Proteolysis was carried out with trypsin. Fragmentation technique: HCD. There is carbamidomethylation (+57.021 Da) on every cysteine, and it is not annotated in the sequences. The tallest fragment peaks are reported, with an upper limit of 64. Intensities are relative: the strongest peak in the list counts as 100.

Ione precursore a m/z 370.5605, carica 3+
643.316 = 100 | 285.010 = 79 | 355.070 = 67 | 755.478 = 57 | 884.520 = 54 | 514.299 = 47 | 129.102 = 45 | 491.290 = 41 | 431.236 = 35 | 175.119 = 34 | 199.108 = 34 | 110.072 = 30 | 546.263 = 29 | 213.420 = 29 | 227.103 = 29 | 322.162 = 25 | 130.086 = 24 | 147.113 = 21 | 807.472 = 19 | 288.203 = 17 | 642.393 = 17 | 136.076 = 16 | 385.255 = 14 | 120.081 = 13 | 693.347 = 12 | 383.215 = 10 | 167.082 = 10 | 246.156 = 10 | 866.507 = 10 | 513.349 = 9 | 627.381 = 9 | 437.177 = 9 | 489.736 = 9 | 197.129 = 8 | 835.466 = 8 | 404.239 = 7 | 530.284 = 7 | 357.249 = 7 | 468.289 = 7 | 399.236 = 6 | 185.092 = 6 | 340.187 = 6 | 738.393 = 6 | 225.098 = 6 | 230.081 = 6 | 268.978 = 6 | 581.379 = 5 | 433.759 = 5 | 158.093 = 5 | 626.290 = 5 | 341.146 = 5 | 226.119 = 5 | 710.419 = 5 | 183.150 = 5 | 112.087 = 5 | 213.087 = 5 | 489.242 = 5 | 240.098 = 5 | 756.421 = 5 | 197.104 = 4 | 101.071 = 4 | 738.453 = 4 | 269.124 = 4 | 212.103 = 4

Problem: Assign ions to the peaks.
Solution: 147.113 y1 +K | 357.249 y3 +PI | 513.349 y4 +R | 642.393 y5 +E | 755.478 y6 +L | 884.520 y7 +E | 491.290 y8²⁺ +P | 129.102 y1-H2O | 130.086 y1-NH3 | 738.453 y6-NH3 | 866.507 y7-H2O | 433.759 y7-H2O²⁺ | 340.187 int(PEL) | 399.236 int(LER) | 112.087 immonium R-NH3

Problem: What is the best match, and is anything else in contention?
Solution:
- KPELERPIK: 0.99

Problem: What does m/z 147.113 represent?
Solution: m/z 147.113 = y1; the last residue (K), charge 1+.

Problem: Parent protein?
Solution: Large neutral amino acids transporter small subunit 1 (SLC7A5, Q01650, Homo sapiens), residues 422 to 430 (shared; other genes: 1).